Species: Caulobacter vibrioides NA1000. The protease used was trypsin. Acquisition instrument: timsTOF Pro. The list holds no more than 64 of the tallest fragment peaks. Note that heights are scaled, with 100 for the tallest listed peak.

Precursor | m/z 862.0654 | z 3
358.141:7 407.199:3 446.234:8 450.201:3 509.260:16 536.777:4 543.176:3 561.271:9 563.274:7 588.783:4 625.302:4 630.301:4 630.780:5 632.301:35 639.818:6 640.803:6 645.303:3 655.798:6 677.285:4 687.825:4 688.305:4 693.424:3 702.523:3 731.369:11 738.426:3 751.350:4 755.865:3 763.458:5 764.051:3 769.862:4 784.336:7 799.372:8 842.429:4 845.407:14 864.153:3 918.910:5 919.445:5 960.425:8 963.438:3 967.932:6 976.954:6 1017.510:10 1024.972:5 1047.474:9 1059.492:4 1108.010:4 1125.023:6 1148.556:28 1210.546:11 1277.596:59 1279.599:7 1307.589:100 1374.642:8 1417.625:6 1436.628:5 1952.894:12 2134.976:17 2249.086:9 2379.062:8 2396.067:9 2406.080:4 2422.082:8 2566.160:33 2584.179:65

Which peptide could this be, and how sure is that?
1. TSFNSGRPAVMEPYSDNVADGGGQK 99%

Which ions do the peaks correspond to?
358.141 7 int. MEP
407.199 3 none
446.234 8 y(5)
450.201 3 b(4)
509.260 16 b(10)(2+)
536.777 4 none
543.176 3 none
561.271 9 y(6)
563.274 7 none
588.783 4 none
625.302 4 int. PAVMEP
630.301 4 b(12)-18(2+)
630.780 5 b(12)-17(2+)
632.301 35 y(7)
639.818 6 none
640.803 6 none
645.303 3 y(13)-18(2+)
655.798 6 none
677.285 4 none
687.825 4 b(13)(2+)
688.305 4 none
693.424 3 none
702.523 3 none
731.369 11 y(8)
738.426 3 none
751.350 4 none
755.865 3 none
763.458 5 none
764.051 3 none
769.862 4 none
784.336 7 y(15)(2+)
799.372 8 y(23)(3+)
842.429 4 none
845.407 14 y(9)
864.153 3 none
918.910 5 b(17)-17(2+)
919.445 5 none
960.425 8 y(10)
963.438 3 none
967.932 6 b(18)-18(2+)
976.954 6 b(18)(2+)
1017.510 10 b(10)
1024.972 5 none
1047.474 9 y(11)
1059.492 4 y(21)-17(2+)
1108.010 4 none
1125.023 6 y(22)(2+)
1148.556 28 b(11)
1210.546 11 y(12)
1277.596 59 b(12)
1279.599 7 none
1307.589 100 y(13)
1374.642 8 b(13)
1417.625 6 none
1436.628 5 y(14)
1952.894 12 b(18)
2134.976 17 y(21)
2249.086 9 none
2379.062 8 y(23)-17
2396.067 9 y(23)
2406.080 4 none
2422.082 8 none
2566.160 33 none
2584.179 65 parent